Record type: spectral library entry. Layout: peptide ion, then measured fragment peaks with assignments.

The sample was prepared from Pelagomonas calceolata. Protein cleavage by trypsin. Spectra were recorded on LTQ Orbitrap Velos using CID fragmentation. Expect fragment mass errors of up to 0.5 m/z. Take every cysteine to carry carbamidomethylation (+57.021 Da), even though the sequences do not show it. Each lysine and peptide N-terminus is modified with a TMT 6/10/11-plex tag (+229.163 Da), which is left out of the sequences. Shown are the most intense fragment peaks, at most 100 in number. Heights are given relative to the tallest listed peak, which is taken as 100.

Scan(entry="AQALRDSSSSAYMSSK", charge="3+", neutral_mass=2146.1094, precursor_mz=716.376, ions={230.13: 26, 301.07: 11, 376.25: (28, "y1"), 385.28: (13, "b5(2+)"), 394.55: 11, 401.33: (6, "a2"), 429.30: (14, "b2"), 432.24: 16, 434.54: 9, 443.09: (43, "b6(2+)"), 455.60: 8, 463.38: (43, "y2"), 472.33: (10, "a3"), 473.36: 30, 478.07: 7, 500.34: (18, "b3"), 501.36: (7, "b3+i"), 512.32: 9, 516.45: 7, 529.33: 6, 530.15: (10, "b8(2+)"), 549.37: 7, 550.36: (99, "y3"), 551.33: (23, "y3+i"), 552.50: 7, 559.36: 9, 569.24: 7, 573.53: (14, "b9(2+)"), 587.46: 10, 594.62: 6, 602.08: 8, 602.92: 16, 608.47: 9, 611.51: 6, 613.42: (23, "b4"), 614.45: (6, "b4+i"), 616.96: (46, "b10(2+)"), 618.39: 9, 624.70: 7, 625.43: 7, 630.69: 7, 638.70: 26, 643.61: (26, "b11-H2O(2+)"), 652.63: (81, "b11(2+)"), 653.71: 9, 658.48: 15, 676.40: 13, 677.38: 8, 680.48: 8, 681.45: (74, "y4"), 682.48: (18, "y4+i"), 683.72: 14, 688.54: 9, 720.15: 13, 725.23: 7, 734.20: (100, "b12(2+)"), 735.24: 13, 757.51: 7, 775.46: 10, 776.61: 7, 799.40: (28, "b13(2+)"), 800.23: 41, 817.46: 7, 834.47: 7, 843.23: (40, "b14(2+)"), 844.48: (43, "y5"), 845.48: (21, "y5+i"), 846.47: 18, 847.54: 10, 850.67: 6, 859.87: (63, "y14(2+)"), 867.57: 8, 886.51: (7, "b15(2+)"), 895.67: 11, 896.43: 7, 901.64: 9, 915.62: (17, "y6 or y15-NH3(2+)"), 916.51: 7, 924.65: 22, 959.71: 20, 960.53: 37, 961.67: 11, 980.54: 10, 986.69: 36, 987.61: 9, 988.50: 16, 989.53: 9, 994.96: 28, 995.58: 92, 996.22: 97, 997.01: 91, 997.91: 8, 1002.61: (6, "y7"), 1003.60: 8, 1263.70: (11, "y10"), 1274.62: 6, 1275.77: 21, 1276.76: 14, 1278.94: 6, 1303.87: 14})
Est. probability: 0.99

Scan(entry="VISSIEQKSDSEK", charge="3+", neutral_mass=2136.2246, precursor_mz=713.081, ions={230.14: 11, 301.16: 5, 329.21: (9, "b1"), 330.21: 2, 331.41: 1, 376.30: (8, "y1"), 377.24: (2, "y1+i"), 414.37: (2, "a2"), 442.37: (6, "b2"), 443.28: (1, "b2+i"), 445.50: 1, 504.38: 2, 505.36: 1, 515.65: 2, 529.54: (5, "b3"), 530.38: (2, "b3+i"), 551.62: 2, 566.81: 2, 576.59: (3, "y6(2+)"), 581.36: 1, 586.41: 1, 591.32: 2, 592.39: (27, "y3"), 593.35: (8, "y3+i"), 598.48: (2, "b4-H2O"), 599.41: 2, 612.91: 2, 616.49: (4, "b4"), 617.45: (1, "b4+i"), 622.71: 3, 632.37: 9, 640.47: (11, "y7(2+)"), 641.23: 5, 654.54: 1, 658.36: 2, 659.16: 1, 660.67: 7, 662.10: 4, 668.49: 2, 672.53: (6, "b8(2+)"), 673.28: 5, 681.35: 2, 683.27: 2, 684.64: 1, 686.67: 4, 688.84: 2, 716.65: 2, 720.71: 1, 729.51: (3, "b5"), 761.48: (3, "y9(2+)"), 762.67: 2, 764.92: 2, 765.68: 2, 773.01: 2, 773.82: (41, "b10(2+)"), 774.85: 4, 787.64: 1, 794.45: (6, "y5"), 795.53: (3, "y5+i"), 796.43: 2, 805.10: (4, "y10(2+)"), 805.90: 2, 817.70: 4, 839.89: 1, 840.98: 3, 848.55: (10, "y11(2+)"), 849.28: 10, 858.56: (7, "b6"), 859.65: (3, "b6+i"), 867.59: 1, 881.88: 6, 890.72: 5, 893.25: 1, 896.76: 2, 897.84: 2, 904.44: 1, 905.36: (29, "y12(2+)"), 906.38: 4, 911.03: 2, 912.31: 2, 932.86: 2, 945.78: 2, 946.76: 2, 955.08: 15, 968.45: 6, 973.10: 1, 975.49: 1, 981.10: 3, 982.14: 15, 983.53: 3, 986.64: (2, "b7"), 988.64: 1, 989.82: 9, 991.32: 100, 1003.79: 1, 1104.68: 2, 1217.77: 2, 1388.83: 2, 1389.84: 1, 1823.98: 1})
Est. probability: 0.99

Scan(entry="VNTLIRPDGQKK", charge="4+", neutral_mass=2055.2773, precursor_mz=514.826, ions={230.14: 7, 301.24: (2, "a1"), 329.27: 1, 367.32: 1, 372.28: 1, 376.35: 2, 377.59: 1, 387.07: 2, 400.28: 6, 401.18: 2, 414.25: 1, 424.13: 2, 443.32: (3, "b2"), 449.84: 2, 451.34: 2, 457.41: 1, 459.19: 1, 460.09: (36, "y4(2+)"), 462.09: 1, 463.74: (7, "b6(2+)"), 464.44: 2, 465.20: 2, 467.81: 1, 476.52: 1, 484.03: 1, 489.30: 1, 533.76: 2, 538.85: 2, 544.37: (4, "b3"), 545.43: (1, "b3+i"), 551.89: 3, 557.07: 3, 561.80: 1, 565.04: 3, 566.21: (26, "y6(2+)"), 567.39: 6, 570.11: (26, "b8(2+)"), 571.23: 3, 574.41: 2, 577.01: 5, 579.24: 1, 604.54: 1, 609.40: 1, 610.32: 9, 613.73: 1, 614.50: 2, 619.40: 1, 620.13: 1, 623.18: 2, 628.43: 15, 633.26: 5, 634.44: 100, 636.62: 1, 643.87: (5, "y7(2+)"), 657.48: (6, "b4"), 658.52: (2, "b4+i"), 662.93: 2, 671.23: 1, 692.22: 3, 693.75: 3, 694.66: 3, 695.62: 3, 709.47: 2, 744.51: 2, 760.50: 1, 761.68: 3, 762.57: 2, 763.66: 1, 770.57: (2, "b5"), 771.65: 2, 787.61: 1, 863.12: 1, 864.62: 2, 865.87: 2, 871.55: 7, 872.91: 2, 873.91: 1, 981.74: 1})
Est. probability: 0.99

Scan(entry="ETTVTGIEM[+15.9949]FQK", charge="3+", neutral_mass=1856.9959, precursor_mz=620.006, ions={230.19: 7, 259.08: 6, 277.09: 13, 326.26: (12, "y3(2+)"), 359.45: 6, 372.30: 8, 376.33: (85, "y1"), 377.31: (13, "y1+i"), 391.41: 6, 399.80: (23, "y4(2+)"), 400.77: (26, "b6-H2O(2+)"), 447.21: 13, 455.75: 9, 464.31: (14, "y5(2+)"), 466.31: (25, "b7(2+)"), 467.17: 8, 473.44: 7, 486.38: (6, "y2-H2O"), 487.38: (15, "y2-NH3"), 503.40: 8, 504.38: (100, "y2"), 505.35: (17, "y2+i"), 513.70: 6, 520.11: 6, 520.97: (8, "y6(2+)"), 521.90: 8, 530.29: 9, 530.95: (28, "b8(2+)"), 531.76: 8, 535.49: 6, 539.52: 6, 540.29: 8, 548.28: 18, 549.56: (22, "y7(2+)"), 552.31: 10, 553.37: 7, 556.12: 6, 561.40: (7, "b3"), 562.79: 7, 573.54: 27, 576.33: 6, 577.23: 6, 578.50: 9, 579.53: 16, 582.87: 6, 584.45: 13, 586.58: 11, 587.41: 7, 591.22: 10, 593.08: 24, 634.45: (7, "y3-NH3"), 635.40: 6, 640.27: 6, 645.99: 6, 648.33: 7, 651.48: (58, "y3"), 652.50: (15, "y3+i"), 657.92: 8, 660.41: (50, "b4"), 661.45: (17, "b4+i"), 663.96: 15, 667.49: 13, 668.99: 6, 678.20: (39, "b10(2+)"), 679.23: 8, 686.59: 7, 687.87: 12, 691.77: 7, 695.28: 6, 696.58: 7, 706.12: 7, 709.79: 6, 711.44: 11, 712.47: 12, 730.18: 8, 731.50: 6, 733.09: 7, 734.90: 10, 736.83: 8, 740.45: 7, 742.25: 19, 743.39: 7, 744.73: 14, 761.47: (38, "b5"), 762.53: (13, "b5+i"), 773.09: 7, 778.28: 7, 779.60: 17, 798.50: (25, "y4"), 799.50: (9, "y4+i"), 818.51: (46, "b6"), 819.48: (16, "b6+i"), 823.39: 8, 851.43: 10, 927.53: (12, "y5"), 931.61: (57, "b7"), 932.58: (21, "b7+i"), 1060.62: (19, "b8"), 1061.59: (9, "b8+i"), 1207.71: (8, "b9")})
Est. probability: 0.99